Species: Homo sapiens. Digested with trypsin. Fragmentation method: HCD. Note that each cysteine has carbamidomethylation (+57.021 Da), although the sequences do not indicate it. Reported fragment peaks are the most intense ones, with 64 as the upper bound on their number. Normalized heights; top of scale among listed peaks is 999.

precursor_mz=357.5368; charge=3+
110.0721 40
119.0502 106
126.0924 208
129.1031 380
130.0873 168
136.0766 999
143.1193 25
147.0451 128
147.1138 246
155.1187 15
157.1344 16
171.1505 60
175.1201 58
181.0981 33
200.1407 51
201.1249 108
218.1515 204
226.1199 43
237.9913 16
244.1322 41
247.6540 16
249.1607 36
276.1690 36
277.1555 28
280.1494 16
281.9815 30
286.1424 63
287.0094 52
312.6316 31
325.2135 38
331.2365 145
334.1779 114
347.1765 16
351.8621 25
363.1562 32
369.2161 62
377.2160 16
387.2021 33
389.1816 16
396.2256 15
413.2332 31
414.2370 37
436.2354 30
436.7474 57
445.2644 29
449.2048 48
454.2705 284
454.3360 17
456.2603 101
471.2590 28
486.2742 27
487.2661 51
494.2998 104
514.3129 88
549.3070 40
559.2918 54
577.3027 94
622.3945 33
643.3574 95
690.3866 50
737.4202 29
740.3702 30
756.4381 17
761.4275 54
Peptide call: (+42.01)-YKDKYLAK
Chance of being right: 99%
Modified residues: acetylation on the N-terminus; Molecular formula: C51H79N11O14; Precursor mass error: +7.2 ppm; Backbone bonds with an ion: 6 of 7; Observed mass: 1069.589 Da
What each peak is:
147.1138  y1
218.1515  y2
331.2365  y3
494.2998  y4
247.6540  y4²⁺
622.3945  y5
737.4202  y6
369.2161  y6²⁺
334.1779  b2
449.2048  b3
577.3027  b4
740.3702  b5
129.1031  y1-H2O
130.0873  y1-NH3
200.1407  y2-H2O
201.1249  y2-NH3
559.2918  b4-H2O
280.1494  b4-H2O²⁺
549.3070  a4
351.8621  parent-NH3³⁺
244.1322  int. KD
249.1607  int. YL-CO
277.1555  int. YL
136.0766  immonium Y